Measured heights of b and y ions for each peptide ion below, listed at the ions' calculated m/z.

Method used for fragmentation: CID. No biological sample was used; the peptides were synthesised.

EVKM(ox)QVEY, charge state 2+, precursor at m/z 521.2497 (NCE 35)
182.081 (100) y1
229.118 (17) b2
252.628 (2) b4++
311.124 (56) y2
357.213 (28) b3
366.191 (6) b6++
407.194 (2) y6++
410.192 (13) y3
430.713 (52) b7++
456.728 (13) y7++
504.249 (24) b4
538.251 (4) y4
632.307 (19) b5
685.286 (9) y5
731.376 (43) b6
813.381 (33) y6
860.418 (41) b7

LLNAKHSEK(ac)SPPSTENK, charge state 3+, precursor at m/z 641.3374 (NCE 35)
227.175 (7) b2
246.127 (2) y4++
261.156 (7) y2
338.169 (3) y6++
339.208 (2) b6++
341.218 (8) b3
382.724 (3) b7++
386.695 (30) y7++
390.198 (3) y3
412.255 (8) b4
430.211 (6) y8++
447.246 (6) b8++
491.246 (3) y4
515.264 (3) y9++
532.298 (16) b9++
540.350 (9) b5
575.814 (43) b10++
578.278 (7) y5
579.786 (7) y10++
623.302 (54) y11++
624.341 (50) b11++
675.331 (19) y6
677.409 (9) b6
691.831 (7) y12++
716.383 (4) b13++
755.878 (7) y13++
764.441 (3) b7
766.907 (3) b14++
772.384 (55) y7
791.397 (15) y14++
831.428 (28) b15++
848.418 (100) y15++
859.416 (23) y8
888.450 (12) b16++
893.484 (8) b8
904.961 (6) y16++
1029.521 (6) y9
1063.589 (4) b9
1150.621 (13) b10
1245.596 (1) y11

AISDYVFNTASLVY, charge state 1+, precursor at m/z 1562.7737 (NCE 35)
649.319 (2) b6
767.393 (2) y7
796.388 (1) b7
910.430 (3) b8
914.462 (3) y8
1011.478 (8) b9
1013.530 (2) y9
1082.515 (13) b10
1169.547 (9) b11
1176.594 (4) y10
1282.631 (38) b12
1381.700 (100) b13

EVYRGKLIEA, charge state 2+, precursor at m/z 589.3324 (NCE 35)
219.098 (11) y2
229.118 (5) b2
287.184 (1) y5++
303.156 (1) b5++
332.182 (15) y3
393.745 (2) y7++
423.745 (9) b7++
445.266 (5) y4
475.277 (11) y8++
480.287 (44) b8++
524.811 (33) y9++
544.809 (97) b9++
548.283 (15) b4
573.361 (5) y5
605.304 (7) b5
630.382 (8) y6
733.399 (40) b6
786.483 (4) y7
846.483 (46) b7
949.547 (11) y8
959.567 (100) b8

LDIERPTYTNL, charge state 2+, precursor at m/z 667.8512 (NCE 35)
229.118 (7) b2
246.145 (14) y2
342.202 (3) b3
347.193 (18) y3
471.245 (8) b4
494.759 (5) b8++
510.256 (11) y4
545.282 (18) b9++
553.796 (18) y9++
602.304 (100) b10++
611.304 (12) y5
627.346 (59) b5
708.356 (47) y6
724.399 (1) b6
825.446 (16) b7
864.457 (25) y7
988.510 (71) b8
993.500 (19) y8
1089.557 (59) b9
1106.584 (12) y9
1203.600 (4) b10
1221.611 (3) y10